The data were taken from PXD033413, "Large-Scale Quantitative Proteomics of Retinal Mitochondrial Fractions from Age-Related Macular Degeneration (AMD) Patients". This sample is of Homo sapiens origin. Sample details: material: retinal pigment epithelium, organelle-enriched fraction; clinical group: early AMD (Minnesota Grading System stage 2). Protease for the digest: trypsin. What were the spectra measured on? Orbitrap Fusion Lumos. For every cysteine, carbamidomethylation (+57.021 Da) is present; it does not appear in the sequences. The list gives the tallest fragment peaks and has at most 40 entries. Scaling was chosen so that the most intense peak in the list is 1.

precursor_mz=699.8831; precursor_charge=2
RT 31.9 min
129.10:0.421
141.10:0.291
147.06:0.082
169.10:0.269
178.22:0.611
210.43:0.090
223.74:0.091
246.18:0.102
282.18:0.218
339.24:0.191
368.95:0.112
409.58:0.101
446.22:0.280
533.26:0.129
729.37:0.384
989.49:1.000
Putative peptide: APLKPYPVSPSDK
Probability: 99%
Mods: none; Mass error: -2.7 ppm; Share of listed intensity explained: 73%; Backbone bonds with an ion: 6 of 12; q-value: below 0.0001; Species: Homo sapiens; Observed mass: 1397.752 Da; Order not fixed by the main ion series: A1-P2, P5-Y6, P7-V8, P10-K13
Ions assigned: y4 (446.22), y5 (533.26), y7 (729.37), y9 (989.49), b2 (169.10), b3 (282.18), y1-H2O (129.10), a2 (141.10), internal PLK (339.24)